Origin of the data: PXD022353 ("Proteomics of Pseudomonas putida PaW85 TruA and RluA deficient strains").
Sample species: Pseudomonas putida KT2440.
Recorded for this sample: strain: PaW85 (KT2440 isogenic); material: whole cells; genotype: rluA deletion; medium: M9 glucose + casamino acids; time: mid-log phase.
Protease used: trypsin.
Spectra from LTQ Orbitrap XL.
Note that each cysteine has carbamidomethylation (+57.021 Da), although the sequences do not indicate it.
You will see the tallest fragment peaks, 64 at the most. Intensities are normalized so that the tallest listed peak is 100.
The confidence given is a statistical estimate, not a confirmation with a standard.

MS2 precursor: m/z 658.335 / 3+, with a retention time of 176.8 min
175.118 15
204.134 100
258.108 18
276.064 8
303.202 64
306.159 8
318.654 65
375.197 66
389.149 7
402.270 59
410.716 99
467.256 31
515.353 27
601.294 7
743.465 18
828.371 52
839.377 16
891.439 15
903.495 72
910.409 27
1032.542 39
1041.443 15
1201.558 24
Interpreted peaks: 204.13 -> y2 | 303.20 -> y3 | 402.27 -> y4 | 515.35 -> y5 | 743.47 -> y7 | 903.50 -> y8 | 1032.54 -> y9 | 828.37 -> b7 | 258.11 -> int EQ | 276.06 -> int CD | 389.15 -> int CDL
Best match: IAEQEQELECDLIVVGK
Probability: 0.99
PTMs: only the fixed ones | Formula: C84H141N21O31S | Intensity explained: 54% | Backbone bonds with an ion: 8 of 16 | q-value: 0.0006 | Order taken from the database: I1-E7, D11-L12, G16-K17